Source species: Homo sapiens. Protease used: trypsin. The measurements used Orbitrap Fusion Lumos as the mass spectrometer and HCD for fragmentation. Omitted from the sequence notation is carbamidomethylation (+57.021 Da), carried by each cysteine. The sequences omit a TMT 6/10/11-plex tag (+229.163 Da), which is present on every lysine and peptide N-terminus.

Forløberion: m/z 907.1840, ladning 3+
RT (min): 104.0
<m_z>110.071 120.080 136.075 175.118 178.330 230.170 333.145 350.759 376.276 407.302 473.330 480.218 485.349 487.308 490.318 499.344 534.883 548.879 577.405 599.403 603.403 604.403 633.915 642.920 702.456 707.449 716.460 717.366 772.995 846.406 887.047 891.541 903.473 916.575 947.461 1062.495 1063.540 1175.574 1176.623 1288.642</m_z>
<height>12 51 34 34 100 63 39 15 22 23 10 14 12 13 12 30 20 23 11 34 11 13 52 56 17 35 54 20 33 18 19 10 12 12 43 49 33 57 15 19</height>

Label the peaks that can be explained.
120.080 (immonium F) | 175.118 (y1) | 230.170 (whole tag) | 350.759 (b2 2+) | 407.302 (b3 2+) | 499.344 (b5 2+) | 548.879 (b6 2+) | 599.403 (b7 2+) | 633.915 (b8-H2O 2+) | 642.920 (b8 2+) | 707.449 (b9-H2O 2+) | 716.460 (b9 2+) | 717.366 (y6) | 772.995 (b10 2+) | 846.406 (y7) | 887.047 (b12 2+) | 947.461 (y8) | 1062.495 (y9) | 1175.574 (y10) | 1288.642 (y11)

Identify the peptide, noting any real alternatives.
{"IKLPSVTSFILDTEAVAWDR": "99%"}

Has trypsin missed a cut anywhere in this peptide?
The number of missed sites is 1: after K2.